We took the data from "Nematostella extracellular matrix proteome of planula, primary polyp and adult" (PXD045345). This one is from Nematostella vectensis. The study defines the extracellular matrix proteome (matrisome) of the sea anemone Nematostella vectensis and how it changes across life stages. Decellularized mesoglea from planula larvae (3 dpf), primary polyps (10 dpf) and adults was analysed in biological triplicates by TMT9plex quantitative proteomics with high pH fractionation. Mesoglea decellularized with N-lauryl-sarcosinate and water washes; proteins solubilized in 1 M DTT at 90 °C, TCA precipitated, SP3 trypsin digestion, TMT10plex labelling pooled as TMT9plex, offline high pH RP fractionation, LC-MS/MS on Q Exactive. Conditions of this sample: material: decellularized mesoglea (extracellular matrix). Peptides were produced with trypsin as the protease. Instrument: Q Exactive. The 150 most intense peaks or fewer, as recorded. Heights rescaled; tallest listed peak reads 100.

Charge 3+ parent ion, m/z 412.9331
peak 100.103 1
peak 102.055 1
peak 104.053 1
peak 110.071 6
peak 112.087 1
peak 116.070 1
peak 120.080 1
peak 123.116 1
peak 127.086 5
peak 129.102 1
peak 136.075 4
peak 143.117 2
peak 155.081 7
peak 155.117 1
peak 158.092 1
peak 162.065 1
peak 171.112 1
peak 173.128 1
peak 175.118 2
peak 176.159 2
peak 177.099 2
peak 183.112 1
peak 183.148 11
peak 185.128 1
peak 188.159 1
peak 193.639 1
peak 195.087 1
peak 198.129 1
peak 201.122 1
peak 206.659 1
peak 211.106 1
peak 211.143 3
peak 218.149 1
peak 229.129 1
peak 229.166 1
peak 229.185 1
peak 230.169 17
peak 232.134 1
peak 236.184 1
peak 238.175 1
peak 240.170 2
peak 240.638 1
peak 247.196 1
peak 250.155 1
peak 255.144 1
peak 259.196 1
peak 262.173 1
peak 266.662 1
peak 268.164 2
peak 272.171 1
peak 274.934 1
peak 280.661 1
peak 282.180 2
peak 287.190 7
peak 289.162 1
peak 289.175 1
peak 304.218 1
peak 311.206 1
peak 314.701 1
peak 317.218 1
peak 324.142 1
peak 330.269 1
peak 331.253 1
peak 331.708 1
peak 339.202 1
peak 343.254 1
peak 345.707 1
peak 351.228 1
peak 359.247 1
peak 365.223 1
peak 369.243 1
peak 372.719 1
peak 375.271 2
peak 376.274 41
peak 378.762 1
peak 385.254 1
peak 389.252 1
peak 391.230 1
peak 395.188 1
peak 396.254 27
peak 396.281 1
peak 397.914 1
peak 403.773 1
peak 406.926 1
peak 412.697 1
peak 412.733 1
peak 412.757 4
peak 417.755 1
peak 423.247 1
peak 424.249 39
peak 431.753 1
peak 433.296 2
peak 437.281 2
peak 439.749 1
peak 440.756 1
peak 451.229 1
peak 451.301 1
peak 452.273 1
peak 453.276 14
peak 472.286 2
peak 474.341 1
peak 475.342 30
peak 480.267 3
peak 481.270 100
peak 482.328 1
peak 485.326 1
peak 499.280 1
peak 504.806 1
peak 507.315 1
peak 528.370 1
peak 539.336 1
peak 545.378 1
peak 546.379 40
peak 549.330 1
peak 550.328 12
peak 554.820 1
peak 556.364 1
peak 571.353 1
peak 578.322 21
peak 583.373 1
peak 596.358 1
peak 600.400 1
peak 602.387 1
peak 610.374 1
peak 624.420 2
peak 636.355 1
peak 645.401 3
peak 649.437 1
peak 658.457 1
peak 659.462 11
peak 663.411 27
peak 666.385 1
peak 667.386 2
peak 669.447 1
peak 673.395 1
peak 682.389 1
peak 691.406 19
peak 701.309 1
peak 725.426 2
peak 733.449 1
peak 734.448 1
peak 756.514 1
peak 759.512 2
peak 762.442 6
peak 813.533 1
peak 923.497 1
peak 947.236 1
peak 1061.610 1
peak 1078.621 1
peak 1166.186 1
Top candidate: (tmt)-GHGPLAVK(tmt) - confident
Mass error: +1.5 ppm
Share of listed intensity explained: 84%
Bonds covered: 7 of 7
Taxon: Nematostella vectensis
Peak labels: y1+ +K(tmt) 376.274 | y2+ +V 475.342 | y2++ 238.175 | y3+ +A 546.379 | y4+ +L 659.462 | y5+ +P 756.514 | y5++ 378.762 | y6+ +G 813.533 | b1+ +(tmt)-G 287.190 | b2+ +H 424.249 | b3+ +G 481.270 | b4+ +P 578.322 | b5+ +L 691.406 | b6+ +A 762.442 | y1-NH3+ 359.247 | y3-H2O+ 528.370 | b3-H2O++ 232.134 | b4-H2O++ 280.661 | b5-H2O+ 673.395 | b6-H2O++ 372.719 | a1+ 259.196 | a2+ 396.254 | a3+ 453.276 | a4+ 550.328 | a5+ 663.411 | a6+ 734.448 | parent-H2O+++ 406.926 | internal GP-CO 127.086 | internal AV-CO 143.117 | internal GP 155.081 | internal AV 171.112 | internal PL-CO 183.148 | internal LA 185.128 | internal HG 195.087 | internal PL 211.143 | internal GPL 268.164 | internal PLA 282.180 | internal GPLA 339.202 | imm(H) 110.071 | whole tag 230.169